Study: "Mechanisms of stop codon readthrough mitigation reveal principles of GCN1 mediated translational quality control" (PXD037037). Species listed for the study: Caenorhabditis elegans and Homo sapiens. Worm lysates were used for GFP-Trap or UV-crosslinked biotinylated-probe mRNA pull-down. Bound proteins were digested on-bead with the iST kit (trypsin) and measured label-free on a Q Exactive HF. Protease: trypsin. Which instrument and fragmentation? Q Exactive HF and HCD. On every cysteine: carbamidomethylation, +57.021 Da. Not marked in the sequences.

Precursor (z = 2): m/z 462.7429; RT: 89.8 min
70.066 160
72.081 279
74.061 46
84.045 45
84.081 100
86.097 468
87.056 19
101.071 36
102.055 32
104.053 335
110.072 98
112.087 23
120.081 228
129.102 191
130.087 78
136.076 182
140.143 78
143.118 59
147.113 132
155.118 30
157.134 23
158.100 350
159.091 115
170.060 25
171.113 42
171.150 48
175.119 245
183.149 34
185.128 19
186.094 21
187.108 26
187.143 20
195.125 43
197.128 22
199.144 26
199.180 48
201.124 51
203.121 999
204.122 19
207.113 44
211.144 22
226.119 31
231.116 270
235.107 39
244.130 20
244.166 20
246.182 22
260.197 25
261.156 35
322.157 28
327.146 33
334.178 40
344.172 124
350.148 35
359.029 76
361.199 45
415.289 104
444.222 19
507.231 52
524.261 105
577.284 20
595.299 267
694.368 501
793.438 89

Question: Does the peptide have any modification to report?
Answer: The answer is no.

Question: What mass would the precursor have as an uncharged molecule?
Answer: Neutral mass = 2 × (m/z − 1.00728) = 923.471 Da.

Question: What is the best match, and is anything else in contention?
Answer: MVVAYWR
Reliability: 99%
Alternatives: -

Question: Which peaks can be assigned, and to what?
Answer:
  72.081 imm(V)
  104.053 imm(M)
  112.087 imm(R-17)
  136.076 imm(Y)
  143.118 internal VA-28
  159.091 imm(W)
  171.113 internal VA
  171.150 internal VV-28
  175.119 y(1)
  199.144 internal VV
  203.121 a(2)
  207.113 internal AY-28
  231.116 b(2)
  235.107 internal AY
  322.157 internal YW-28
  334.178 internal VAY
  344.172 y(2)-17
  350.148 internal YW
  361.199 y(2)
  507.231 y(3)-17
  524.261 y(3)
  595.299 y(4)
  694.368 y(5)
  793.438 y(6)